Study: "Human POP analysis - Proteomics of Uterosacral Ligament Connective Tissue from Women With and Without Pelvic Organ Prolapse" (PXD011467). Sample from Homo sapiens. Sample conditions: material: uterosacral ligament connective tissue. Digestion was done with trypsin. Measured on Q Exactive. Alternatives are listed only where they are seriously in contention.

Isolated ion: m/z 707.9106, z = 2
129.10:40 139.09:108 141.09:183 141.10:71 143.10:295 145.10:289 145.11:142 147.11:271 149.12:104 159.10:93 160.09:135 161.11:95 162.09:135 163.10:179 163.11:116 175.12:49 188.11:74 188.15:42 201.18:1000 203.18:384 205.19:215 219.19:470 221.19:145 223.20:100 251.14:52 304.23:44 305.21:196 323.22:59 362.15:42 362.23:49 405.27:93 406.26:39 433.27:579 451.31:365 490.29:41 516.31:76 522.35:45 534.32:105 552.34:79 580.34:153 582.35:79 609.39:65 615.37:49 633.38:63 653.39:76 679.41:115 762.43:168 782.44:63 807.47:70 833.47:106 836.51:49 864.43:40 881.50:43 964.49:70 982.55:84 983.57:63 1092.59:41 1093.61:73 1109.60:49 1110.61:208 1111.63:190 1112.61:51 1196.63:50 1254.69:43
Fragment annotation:
m/z 451.31: y1
m/z 582.35: y2
m/z 653.39: y3
m/z 782.44: y4
m/z 881.50: y5
m/z 982.55: y6
m/z 433.27: b1
m/z 534.32: b2
m/z 633.38: b3
m/z 762.43: b4
m/z 833.47: b5
m/z 964.49: b6
m/z 516.31: b2-H2O
m/z 615.37: b3-H2O
m/z 405.27: a1
First choice: (itraq8)-QTVEAMK(itraq8)
Confidence: very high
Mods: an iTRAQ 8-plex tag on the N-terminus and an iTRAQ 8-plex tag on K7 | Monoisotopic mass: 1413.8111 Da | Mass error: -3.2 ppm | Cleavages seen: 6 of 6 | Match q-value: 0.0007 | From protein: Inter-alpha-trypsin inhibitor heavy chain H2 (ITIH2, P19823) | Protein's organism: Homo sapiens | Order not shown by the fragments: none
Likely interfering peptide: (itraq8)-QFVQSAK(itraq8) (2+), giving y2 522.35, b2 580.34, y3 609.39, b3 679.41, b4 807.47, y5 836.51